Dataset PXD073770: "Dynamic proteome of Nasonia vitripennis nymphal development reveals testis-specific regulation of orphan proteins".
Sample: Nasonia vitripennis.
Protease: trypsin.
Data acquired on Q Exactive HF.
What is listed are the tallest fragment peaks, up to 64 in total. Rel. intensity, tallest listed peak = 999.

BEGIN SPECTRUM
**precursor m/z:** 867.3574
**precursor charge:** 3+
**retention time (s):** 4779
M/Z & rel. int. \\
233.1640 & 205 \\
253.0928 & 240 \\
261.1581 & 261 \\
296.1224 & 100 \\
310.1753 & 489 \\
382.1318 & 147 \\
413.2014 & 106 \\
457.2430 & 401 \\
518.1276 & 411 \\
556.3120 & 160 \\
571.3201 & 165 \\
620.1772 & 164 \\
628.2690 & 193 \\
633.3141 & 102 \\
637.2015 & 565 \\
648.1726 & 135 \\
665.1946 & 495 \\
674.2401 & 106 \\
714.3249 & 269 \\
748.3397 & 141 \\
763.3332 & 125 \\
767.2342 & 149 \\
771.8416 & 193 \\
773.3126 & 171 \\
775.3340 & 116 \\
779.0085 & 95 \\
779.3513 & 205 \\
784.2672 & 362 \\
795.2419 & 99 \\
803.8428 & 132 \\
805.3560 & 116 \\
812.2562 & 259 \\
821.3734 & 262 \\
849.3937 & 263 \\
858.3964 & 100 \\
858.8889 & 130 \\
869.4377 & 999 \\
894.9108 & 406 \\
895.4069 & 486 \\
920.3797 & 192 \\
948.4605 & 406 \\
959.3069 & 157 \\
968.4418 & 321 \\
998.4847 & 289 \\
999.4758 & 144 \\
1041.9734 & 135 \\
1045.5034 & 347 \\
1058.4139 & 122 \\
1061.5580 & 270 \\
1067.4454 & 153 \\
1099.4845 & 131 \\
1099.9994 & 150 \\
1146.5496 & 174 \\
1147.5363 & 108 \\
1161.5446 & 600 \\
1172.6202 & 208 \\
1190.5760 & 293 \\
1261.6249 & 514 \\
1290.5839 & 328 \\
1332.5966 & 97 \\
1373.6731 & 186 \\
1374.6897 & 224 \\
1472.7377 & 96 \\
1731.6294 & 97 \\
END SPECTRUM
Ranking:
1. NC(triox)HDFFFVDHEYEPSEVFYK (0.85)
2. anything else (0.15)
PTMs: trioxidation on C2; Mass error: -5.2 ppm; Explained intensity: 56%; Bond coverage: 15 of 19; Protein match: Uncharacterized protein (100118565, A0A7M6UW47); Species: Nasonia vitripennis
What each peak is: 310.1753 is y(2), 457.2430 is y(3), 556.3120 is y(4), 869.4377 is y(7), 998.4847 is y(8), 1161.5446 is y(9), 1290.5839 is y(10), 714.3249 is y(11)++, 771.8416 is y(12)++, 821.3734 is y(13)++, 894.9108 is y(14)++, 968.4418 is y(15)++, 1041.9734 is y(16)++, 1099.4845 is y(17)++, 779.0085 is y(18)+++, 518.1276 is b(4), 665.1946 is b(5), 812.2562 is b(6), 1731.6294 is b(13), 763.3332 is y(12)-NH3++, 648.1726 is b(5)-NH3, 795.2419 is b(6)-NH3, 637.2015 is a(5), 784.2672 is a(6), 253.0928 is HD internal, 382.1318 is DHE internal, 413.2014 is PSEV internal, 895.4069 is y(14)++ 13C